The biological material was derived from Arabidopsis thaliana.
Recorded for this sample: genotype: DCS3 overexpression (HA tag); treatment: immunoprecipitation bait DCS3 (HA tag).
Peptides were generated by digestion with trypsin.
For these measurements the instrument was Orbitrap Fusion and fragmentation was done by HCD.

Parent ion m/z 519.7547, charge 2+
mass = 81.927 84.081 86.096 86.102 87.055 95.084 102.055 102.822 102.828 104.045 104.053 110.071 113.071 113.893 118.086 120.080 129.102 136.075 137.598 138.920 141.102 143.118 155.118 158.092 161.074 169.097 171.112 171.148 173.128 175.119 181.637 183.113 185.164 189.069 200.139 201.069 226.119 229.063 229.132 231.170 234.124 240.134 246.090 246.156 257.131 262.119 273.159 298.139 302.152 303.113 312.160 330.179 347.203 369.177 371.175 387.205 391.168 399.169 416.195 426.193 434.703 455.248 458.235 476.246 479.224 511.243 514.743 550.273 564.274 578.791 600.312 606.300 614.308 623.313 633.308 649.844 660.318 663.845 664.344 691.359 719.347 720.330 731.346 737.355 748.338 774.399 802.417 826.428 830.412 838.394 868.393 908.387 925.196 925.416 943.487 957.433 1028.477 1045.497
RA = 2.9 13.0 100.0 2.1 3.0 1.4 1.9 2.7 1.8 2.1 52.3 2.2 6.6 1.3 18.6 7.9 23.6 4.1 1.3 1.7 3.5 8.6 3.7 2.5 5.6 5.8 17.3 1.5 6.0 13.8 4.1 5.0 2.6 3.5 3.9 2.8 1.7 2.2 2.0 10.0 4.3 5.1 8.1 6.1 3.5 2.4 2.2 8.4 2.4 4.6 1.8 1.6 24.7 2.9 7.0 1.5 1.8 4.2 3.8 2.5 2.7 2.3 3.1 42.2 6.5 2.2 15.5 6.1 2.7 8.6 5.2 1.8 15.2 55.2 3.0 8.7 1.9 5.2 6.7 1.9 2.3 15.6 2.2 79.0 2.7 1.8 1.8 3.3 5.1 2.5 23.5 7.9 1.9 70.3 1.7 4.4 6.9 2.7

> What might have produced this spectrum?
LGMNFETAR [0.99]

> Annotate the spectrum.
y1+ +R (175.119); y2+ +A (246.156); y3+ +T (347.203); y4+ +E (476.246); y5+ +F (623.313); y5++ (312.160); y6+ +N (737.355); y7+ +M (868.393); y7++ (434.703); y8+ +G (925.416); b2+ +LG (171.112); b3+ +M (302.152); b4+ +N (416.195); y1-NH3+ (158.092); y2-NH3+ (229.132); y3-NH3+ (330.179); y4-H2O+ (458.235); y6-H2O+ (719.347); y6-NH3+ (720.330); y7-NH3++ (426.193); y8-NH3+ (908.387); b4-NH3+ (399.169); a2+ (143.118); parent-NH3++ (511.243); GM-CO internal (161.074); GM internal (189.069); NF-CO internal (234.124); MN internal (246.090); NF internal (262.119); GMN internal (303.113); L/I immonium (86.096); N immonium (87.055); E immonium (102.055); M immonium (104.053); F immonium (120.080)

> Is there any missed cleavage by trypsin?
Count: 0.